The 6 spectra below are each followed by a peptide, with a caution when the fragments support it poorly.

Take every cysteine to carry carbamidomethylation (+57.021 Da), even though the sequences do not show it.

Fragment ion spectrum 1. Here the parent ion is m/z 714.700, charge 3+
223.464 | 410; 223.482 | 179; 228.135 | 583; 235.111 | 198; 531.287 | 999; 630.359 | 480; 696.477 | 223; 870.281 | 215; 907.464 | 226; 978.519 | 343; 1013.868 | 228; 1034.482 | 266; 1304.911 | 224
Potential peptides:
1. LNYPETVAYIANYVVEGAR: 0.90
Chemical formula: C98H148N24O30
Calculated monoisotopic mass: 2141.0793 Da
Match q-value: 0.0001
Protein's organism: Nitrososphaera viennensis
Explained peaks: 228.135 b2, 531.287 y5, 630.359 y6, 907.464 y8, 1034.482 b9-17

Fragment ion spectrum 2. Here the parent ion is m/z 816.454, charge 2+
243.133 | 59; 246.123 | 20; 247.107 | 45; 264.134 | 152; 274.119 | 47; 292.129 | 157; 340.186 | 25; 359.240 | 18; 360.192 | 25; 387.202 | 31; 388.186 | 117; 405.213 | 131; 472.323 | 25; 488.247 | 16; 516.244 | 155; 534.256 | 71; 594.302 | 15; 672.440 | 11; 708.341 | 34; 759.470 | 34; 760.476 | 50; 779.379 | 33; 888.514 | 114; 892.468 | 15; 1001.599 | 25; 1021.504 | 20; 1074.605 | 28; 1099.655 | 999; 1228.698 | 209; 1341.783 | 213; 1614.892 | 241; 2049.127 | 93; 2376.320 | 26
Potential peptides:
1. QYLEPIESSILAIR: 0.99
Chemical formula: C74H122N18O23
Calculated monoisotopic mass: 1630.8930 Da
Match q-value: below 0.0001
Protein's organism: Nitrososphaera viennensis
Explained peaks: 264.134 a2, 274.119 b2-18, 292.129 b2, 340.186 internal LEP, 359.240 y3, 387.202 b3-18, 388.186 b3-17, 405.213 b3, 472.323 y4, 516.244 b4-18, 534.256 b4, 672.440 y6, 759.470 y7, 888.514 y8, 1001.599 y9

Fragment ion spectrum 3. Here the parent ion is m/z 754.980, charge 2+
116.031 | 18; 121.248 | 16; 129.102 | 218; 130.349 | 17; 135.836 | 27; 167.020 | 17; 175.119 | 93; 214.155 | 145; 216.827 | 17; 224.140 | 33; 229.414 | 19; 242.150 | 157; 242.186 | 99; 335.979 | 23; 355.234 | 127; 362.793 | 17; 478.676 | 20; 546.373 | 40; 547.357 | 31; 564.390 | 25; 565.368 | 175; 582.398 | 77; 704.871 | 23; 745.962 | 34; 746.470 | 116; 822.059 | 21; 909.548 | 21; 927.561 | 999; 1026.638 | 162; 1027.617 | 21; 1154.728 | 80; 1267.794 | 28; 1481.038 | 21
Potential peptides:
1. QLLKVPVSEVIKR: 0.90
Chemical formula: C69H125N19O18
Calculated monoisotopic mass: 1507.9450 Da
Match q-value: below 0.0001
Protein's organism: Nitrososphaera viennensis
Explained peaks: 175.119 y1, 214.155 a2, 224.140 b2-18, 242.150 b2, 242.186 internal LK, 355.234 b3, 564.390 b5-18, 565.368 b5-17, 582.398 b5, 746.470 prec-17(2+), 909.548 y8-18, 927.561 y8, 1026.638 y9, 1154.728 y10

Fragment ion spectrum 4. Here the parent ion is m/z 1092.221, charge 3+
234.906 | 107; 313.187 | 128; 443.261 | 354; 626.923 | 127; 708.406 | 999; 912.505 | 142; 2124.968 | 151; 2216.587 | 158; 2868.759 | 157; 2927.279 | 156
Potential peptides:
1. AAAVMATSSAATTTSEPARPPQQQAAAPPAPQAK: 0.60
Explained peaks: 313.187 b4, 443.261 y4, 708.406 y7, 912.505 y18(2+)

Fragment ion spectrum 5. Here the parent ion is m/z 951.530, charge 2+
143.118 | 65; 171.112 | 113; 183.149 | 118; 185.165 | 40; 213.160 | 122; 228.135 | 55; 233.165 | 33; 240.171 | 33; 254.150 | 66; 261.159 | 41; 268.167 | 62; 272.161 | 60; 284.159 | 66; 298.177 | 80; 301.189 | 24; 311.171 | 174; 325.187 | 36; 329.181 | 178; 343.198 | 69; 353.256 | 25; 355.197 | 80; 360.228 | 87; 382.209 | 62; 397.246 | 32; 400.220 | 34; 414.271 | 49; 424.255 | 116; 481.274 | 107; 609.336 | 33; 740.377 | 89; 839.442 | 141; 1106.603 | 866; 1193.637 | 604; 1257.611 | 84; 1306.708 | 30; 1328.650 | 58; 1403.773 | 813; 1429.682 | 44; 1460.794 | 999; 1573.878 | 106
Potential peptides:
1. AVGTLGPISPAVVMYTVAR: 0.99
Chemical formula: C86H144N22O24S
Calculated monoisotopic mass: 1901.0445 Da
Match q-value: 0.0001
Protein's organism: Nitrososphaera viennensis
Explained peaks: 143.118 a2, 171.112 b2, 228.135 b3, 254.150 internal GTL-18, 268.167 internal LGP, 272.161 internal GTL, 298.177 internal PIS, 301.189 a4, 311.171 b4-18, 329.181 b4, 355.197 internal GPIS, 424.255 b5-18, 481.274 b6-18, 609.336 y5, 740.377 y6, 839.442 y7, 1106.603 y10, 1193.637 y11, 1306.708 y12, 1403.773 y13, 1460.794 y14, 1573.878 y15

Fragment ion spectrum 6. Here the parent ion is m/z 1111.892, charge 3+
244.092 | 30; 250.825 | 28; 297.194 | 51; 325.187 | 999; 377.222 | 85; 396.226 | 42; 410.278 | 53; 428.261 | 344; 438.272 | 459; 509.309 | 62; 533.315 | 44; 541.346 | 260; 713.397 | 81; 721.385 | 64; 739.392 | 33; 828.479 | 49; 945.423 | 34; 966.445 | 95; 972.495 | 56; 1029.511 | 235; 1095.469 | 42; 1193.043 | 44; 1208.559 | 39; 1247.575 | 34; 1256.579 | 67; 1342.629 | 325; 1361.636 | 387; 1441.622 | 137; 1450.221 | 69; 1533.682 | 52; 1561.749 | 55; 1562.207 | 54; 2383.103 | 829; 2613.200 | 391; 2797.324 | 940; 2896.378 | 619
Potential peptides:
1. IVPQVIATEPGEIDRFMASAIESGCEGVMVK: 0.90
Chemical formula: C144H237N37O47S3
Calculated monoisotopic mass: 3332.6455 Da
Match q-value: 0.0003
Protein's organism: Nitrososphaera viennensis
Explained peaks: 325.187 internal VPQ, 377.222 y3, 410.278 a4, 438.272 b4, 509.309 internal PQVIA, 533.315 y5, 966.445 y9, 1095.469 y10, 1208.559 y11, 1247.575 y23-18(2+), 1256.579 y23(2+), 1342.629 y25(2+), 2383.103 y22, 2613.200 y24, 2797.324 y26, 2896.378 y27

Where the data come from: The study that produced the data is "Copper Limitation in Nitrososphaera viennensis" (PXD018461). The sample analysed here came from Nitrososphaera viennensis EN76. The study examines how the soil ammonia-oxidizing archaeon Nitrososphaera viennensis responds to copper limitation induced by the chelator TETA. Transcriptomics compared copper-limited and copper-replete cultures. Proteomics covered only two copper-limited cultures harvested on day 13, with no control proteomes. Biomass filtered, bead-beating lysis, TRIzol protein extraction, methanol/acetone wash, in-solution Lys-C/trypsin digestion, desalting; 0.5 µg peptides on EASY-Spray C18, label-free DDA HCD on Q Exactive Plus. Protein digestion was performed with trypsin. Mass spectrometer: Q Exactive Plus. Where isotope peaks gave a fragment's charge, it was converted to its singly charged m/z.